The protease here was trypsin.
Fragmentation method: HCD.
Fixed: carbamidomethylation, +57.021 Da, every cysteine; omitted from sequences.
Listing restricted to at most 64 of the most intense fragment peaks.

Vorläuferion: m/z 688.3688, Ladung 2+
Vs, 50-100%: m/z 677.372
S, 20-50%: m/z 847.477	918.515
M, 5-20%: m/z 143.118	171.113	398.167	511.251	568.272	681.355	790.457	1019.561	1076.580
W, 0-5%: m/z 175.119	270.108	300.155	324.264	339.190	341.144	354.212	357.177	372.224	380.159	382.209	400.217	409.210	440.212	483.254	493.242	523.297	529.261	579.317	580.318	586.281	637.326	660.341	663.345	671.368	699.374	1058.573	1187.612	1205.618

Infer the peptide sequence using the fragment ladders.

Precursor m/z = 688.3688, charge = 2+, neutral mass = 1374.723 Da.

Take water plus a proton (19.018) as the start and read the y series from the C-terminus:
y1 175.119: +156.101 = R
y 523.297: +348.178 = unidentified residues
y 580.318: +57.021 = G
y 677.372: +97.054 = P
y 790.457: +113.085 = L/I
y 847.477: +57.020 = G
y 918.515: +71.038 = A
y 1019.561: +101.046 = T
y 1076.580: +57.019 = G
y 1205.618: +129.038 = E
MH+ - last y ion: 170.11 = a gap consistent with A + V, or G + L/I

b fragments, read from the N-terminus, starting with one proton (1.007):
b2 171.113: +170.106 = a gap consistent with A + V, or G + L/I
b3 300.155: +129.042 = E
b4 357.177: +57.022 = G
b6 529.261: +172.084 = a gap consistent with A + T
b7 586.281: +57.020 = G

Combined: [gap 170.106]EGTAGLPG[gap 348.178]R. These steps give only the mass of each gap. Mass does not tell L from I, so L stands for either.

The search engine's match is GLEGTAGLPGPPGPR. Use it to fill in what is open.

GL weighs 170.106, for the gap of 170.106.
PPGP weighs 348.180, for the gap of 348.178.
The whole peptide comes to 1374.726 Da, against 1374.723 measured.

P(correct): 0.99
Peak identities: 175.119 -> y(1); 523.297 -> y(5); 580.318 -> y(6); 677.372 -> y(7); 339.190 -> y(7)++; 790.457 -> y(8); 847.477 -> y(9); 918.515 -> y(10); 1019.561 -> y(11); 1076.580 -> y(12); 1205.618 -> y(13); 171.113 -> b(2); 300.155 -> b(3); 357.177 -> b(4); 529.261 -> b(6); 586.281 -> b(7); 660.341 -> y(7)-NH3; 1058.573 -> y(12)-H2O; 1187.612 -> y(13)-H2O; 440.212 -> b(5)-H2O; 511.251 -> b(6)-H2O; 568.272 -> b(7)-H2O; 681.355 -> b(8)-H2O; 143.118 -> a(2)